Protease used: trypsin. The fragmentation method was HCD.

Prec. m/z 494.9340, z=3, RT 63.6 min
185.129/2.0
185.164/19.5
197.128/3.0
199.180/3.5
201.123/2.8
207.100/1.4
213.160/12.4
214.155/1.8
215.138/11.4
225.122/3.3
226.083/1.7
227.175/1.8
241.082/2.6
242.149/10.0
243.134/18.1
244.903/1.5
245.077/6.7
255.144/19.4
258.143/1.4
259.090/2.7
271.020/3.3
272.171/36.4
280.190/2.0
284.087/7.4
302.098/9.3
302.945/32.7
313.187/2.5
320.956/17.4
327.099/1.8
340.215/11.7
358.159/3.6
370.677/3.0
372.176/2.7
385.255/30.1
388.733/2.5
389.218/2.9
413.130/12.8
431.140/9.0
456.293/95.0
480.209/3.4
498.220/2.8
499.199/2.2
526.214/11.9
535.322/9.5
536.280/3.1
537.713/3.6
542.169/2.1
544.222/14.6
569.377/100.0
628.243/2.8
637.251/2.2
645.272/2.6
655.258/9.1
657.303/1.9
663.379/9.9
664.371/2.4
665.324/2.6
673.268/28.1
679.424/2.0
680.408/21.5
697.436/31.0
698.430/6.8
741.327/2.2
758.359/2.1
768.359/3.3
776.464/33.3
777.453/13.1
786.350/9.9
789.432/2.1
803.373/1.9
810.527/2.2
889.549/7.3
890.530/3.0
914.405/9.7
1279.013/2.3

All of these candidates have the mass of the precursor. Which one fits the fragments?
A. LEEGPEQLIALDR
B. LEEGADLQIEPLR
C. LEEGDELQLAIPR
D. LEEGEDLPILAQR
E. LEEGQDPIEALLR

C
b and y ions matched in the spectrum: 2 for A, 3 for B, 11 for C, 6 for D and 2 for E.

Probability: 0.99
Fragment assignments: 185.129 (internal LA), 214.155 (internal LQ-CO), 215.138 (a(2)), 225.122 (b(2)-H2O), 241.082 (internal EE-H2O), 242.149 (internal LQ), 243.134 (b(2)), 245.077 (internal DE), 255.144 (y(2)-NH3), 259.090 (internal EE), 272.171 (y(2)), 284.087 (internal EGD-H2O), 302.098 (internal EGD), 313.187 (internal QLA), 358.159 (internal DEL), 372.176 (b(3)), 385.255 (y(3)), 431.140 (internal EEGD), 456.293 (y(4)), 526.214 (b(5)-H2O), 544.222 (b(5)), 569.377 (y(5)), 645.272 (a(6)), 655.258 (b(6)-H2O), 673.268 (b(6)), 680.408 (y(6)-NH3), 697.436 (y(6)), 758.359 (a(7)), 786.350 (b(7)), 914.405 (b(8))